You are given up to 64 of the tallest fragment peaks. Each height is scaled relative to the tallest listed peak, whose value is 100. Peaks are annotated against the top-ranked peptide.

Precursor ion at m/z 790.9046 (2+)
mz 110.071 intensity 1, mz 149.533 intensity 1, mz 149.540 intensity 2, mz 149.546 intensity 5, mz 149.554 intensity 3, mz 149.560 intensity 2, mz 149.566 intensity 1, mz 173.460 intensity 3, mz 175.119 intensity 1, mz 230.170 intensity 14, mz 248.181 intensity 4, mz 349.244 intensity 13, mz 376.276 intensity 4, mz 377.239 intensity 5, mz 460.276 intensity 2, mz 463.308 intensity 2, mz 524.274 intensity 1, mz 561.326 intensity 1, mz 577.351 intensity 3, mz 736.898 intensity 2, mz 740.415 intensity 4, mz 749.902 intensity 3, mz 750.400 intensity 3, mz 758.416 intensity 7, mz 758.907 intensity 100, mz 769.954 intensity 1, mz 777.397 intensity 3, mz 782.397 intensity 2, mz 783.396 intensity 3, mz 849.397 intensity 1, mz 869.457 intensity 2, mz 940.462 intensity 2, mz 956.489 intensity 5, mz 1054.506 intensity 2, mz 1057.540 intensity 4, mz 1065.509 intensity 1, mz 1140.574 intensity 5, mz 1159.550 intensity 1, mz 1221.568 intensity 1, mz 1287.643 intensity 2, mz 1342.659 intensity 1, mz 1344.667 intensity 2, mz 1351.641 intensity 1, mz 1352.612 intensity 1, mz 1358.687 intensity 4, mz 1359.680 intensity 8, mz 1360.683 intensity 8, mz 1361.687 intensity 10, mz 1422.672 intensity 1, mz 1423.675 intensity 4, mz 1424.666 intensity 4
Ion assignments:
376.28: y1
463.31: y2
577.35: y3
740.42: y4
869.46: y5
956.49: y6
1057.54: y7
377.24: b1
524.27: b2
1140.57: y8-CH4SO
460.28: b2-CH4SO
561.33: b3-CH4SO
777.40: b5-CH4SO
940.46: b6-CH4SO
1054.51: b7-CH4SO
349.24: a1
758.91: precursor-CH4SO(2+)
782.40: precursor-NH3(2+)
230.17: whole tag
Likeliest peptide: [+229.1629]-FM[+15.9949]TSEYNSK[+229.1629]
ID confidence: very strong
Modifications: a TMT 6/10/11-plex tag on the N-terminus, oxidation on M2 and a TMT 6/10/11-plex tag on K9
Formula: C64[13C]8H111N13[15N]2O22S
Calculated mass: 1579.7958 Da
Share of listed intensity explained: 65%
Cleavages seen: 8 of 8
Protein match: Stabilizer of axonemal microtubules 4 (SAXO4, Q7Z5V6)
Measured neutral mass: 1579.795 Da
Order not fixed by the main ion series: none

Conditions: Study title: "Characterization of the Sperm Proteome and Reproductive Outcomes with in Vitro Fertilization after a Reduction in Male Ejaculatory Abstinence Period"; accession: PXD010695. Species: Homo sapiens. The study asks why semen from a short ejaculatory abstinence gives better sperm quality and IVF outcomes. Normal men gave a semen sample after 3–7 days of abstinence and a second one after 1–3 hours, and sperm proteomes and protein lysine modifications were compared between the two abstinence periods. Recorded for this sample: material: sperm from semen; clinical group: normal. Proteolysis: trypsin. The peptide ions were fragmented by HCD; the mass spectrometer was Orbitrap Fusion.